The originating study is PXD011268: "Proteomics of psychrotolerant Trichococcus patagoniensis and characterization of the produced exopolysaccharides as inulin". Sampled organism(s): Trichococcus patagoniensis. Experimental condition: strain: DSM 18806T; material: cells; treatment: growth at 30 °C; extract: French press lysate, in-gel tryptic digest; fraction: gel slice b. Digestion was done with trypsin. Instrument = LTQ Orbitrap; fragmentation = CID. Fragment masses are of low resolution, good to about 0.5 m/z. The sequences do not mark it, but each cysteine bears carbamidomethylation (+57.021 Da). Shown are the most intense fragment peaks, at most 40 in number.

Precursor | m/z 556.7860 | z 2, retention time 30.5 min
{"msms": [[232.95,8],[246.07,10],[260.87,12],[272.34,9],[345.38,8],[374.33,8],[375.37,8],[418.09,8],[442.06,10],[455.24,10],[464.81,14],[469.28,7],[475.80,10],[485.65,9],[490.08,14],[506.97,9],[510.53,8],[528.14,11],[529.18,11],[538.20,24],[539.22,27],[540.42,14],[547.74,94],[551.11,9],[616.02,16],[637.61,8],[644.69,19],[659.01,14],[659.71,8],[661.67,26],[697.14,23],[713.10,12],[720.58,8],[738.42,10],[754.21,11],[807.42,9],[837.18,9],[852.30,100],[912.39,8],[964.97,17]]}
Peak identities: 490.08 y4 | 852.30 y7 +SQF | 260.87 b2 +FL | 837.18 b7 | 374.33 y6-H2O++ | 232.95 a2 | 547.74 p-H2O++
Peptide: FLSQFDVKE (98%)
Molecular formula: C52H77N11O16 | Bonds covered: 3 of 8 | Source protein: Phenylalanine--tRNA ligase alpha subunit (pheS, A0A2T5IKL1) | Location: 340-348 | Taxon: Trichococcus patagoniensis | Neutral mass: 1111.557 Da | Residues whose order the peaks leave open: F1-L2, S3-F5, D6-V7, K8-E9